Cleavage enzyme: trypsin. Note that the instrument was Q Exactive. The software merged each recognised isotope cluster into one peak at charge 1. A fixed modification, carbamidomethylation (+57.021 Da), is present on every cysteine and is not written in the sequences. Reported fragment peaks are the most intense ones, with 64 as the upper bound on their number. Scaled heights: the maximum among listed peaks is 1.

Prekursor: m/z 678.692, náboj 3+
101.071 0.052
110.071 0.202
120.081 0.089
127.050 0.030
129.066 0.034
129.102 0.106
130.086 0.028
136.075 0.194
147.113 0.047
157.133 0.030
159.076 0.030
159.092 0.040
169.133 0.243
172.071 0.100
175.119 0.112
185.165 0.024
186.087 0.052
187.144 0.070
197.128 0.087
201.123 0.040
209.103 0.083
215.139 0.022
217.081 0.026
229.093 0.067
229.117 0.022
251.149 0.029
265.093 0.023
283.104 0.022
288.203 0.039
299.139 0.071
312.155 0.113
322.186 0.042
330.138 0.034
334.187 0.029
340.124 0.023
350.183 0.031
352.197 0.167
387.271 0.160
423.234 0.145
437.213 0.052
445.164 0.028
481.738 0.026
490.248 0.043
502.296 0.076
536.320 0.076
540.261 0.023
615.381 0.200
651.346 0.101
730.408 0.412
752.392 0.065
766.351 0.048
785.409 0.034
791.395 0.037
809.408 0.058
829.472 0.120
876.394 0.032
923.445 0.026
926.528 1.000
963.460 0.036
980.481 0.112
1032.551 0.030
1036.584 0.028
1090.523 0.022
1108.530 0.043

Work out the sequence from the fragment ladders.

Precursor neutral mass is 2033.054 Da (m/z 678.692, charge state 3+).

The y series goes from the C-terminus, and its starting value is water plus a proton (19.018):
y1 175.119: +156.101 = R
y2 288.203: +113.084 = L/I
y3 387.271: +99.068 = V
y4 502.296: +115.025 = D
y5 615.381: +113.085 = L/I
y6 730.408: +115.027 = D
y7 829.472: +99.064 = V
y8 926.528: +97.056 = P
Subtracting the last y ion from MH+: 1107.53 = a stretch of undetermined residues

b series, read from the N-terminus, starting from a proton (1.007):
b2 215.139: +214.132 = possibly L/I + T
b3 352.197: +137.058 = H
b4 423.234: +71.037 = A
b5 536.320: +113.086 = L/I
b6 651.346: +115.026 = D
b7 752.392: +101.046 = T
b8 809.408: +57.016 = G
b10 980.481: +171.073 = possibly G + N
b11 1108.530: +128.049 = Q

Result: <214.132>HALDTG<171.073>QPVDLDVLR, incomplete where a mass is shown. Leu and Ile weigh the same, so both are written L.

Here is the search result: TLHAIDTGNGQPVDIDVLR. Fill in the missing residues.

214.132 = TL (calculated 214.132)
171.073 = NG (calculated 171.064)
The peptide's calculated mass is 2033.054 Da.

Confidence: 0.99
Explained peaks: 101.071 is Imm-Q; 110.071 is Imm-H; 159.076 is int(TG); 172.071 is int(GN); 175.119 is y1+; 186.087 is int(GQ); 187.144 is a2+; 197.128 is b2-H2O+; 201.123 is int(ID-CO); 209.103 is int(HA); 215.139 is b2+; 217.081 is int(DT); 229.093 is int(GNG); 229.117 is int(ID); 251.149 is int(LH); 288.203 is y2+; 312.155 is int(PVD); 322.186 is int(LHA); 330.138 is int(TGNG); 334.187 is b3-H2O+; 352.197 is b3+; 387.271 is y3+; 423.234 is b4+; 437.213 is int(HAID); 481.738 is b10-H2O++; 502.296 is y4+; 536.320 is b5+; 615.381 is y5+; 651.346 is b6+; 730.408 is y6+; 752.392 is b7+; 791.395 is b8-H2O+; 809.408 is b8+; 829.472 is y7+; 926.528 is y8+; 963.460 is b10-NH3+; 980.481 is b10+; 1036.584 is y9-H2O+; 1090.523 is b11-H2O+; 1108.530 is b11+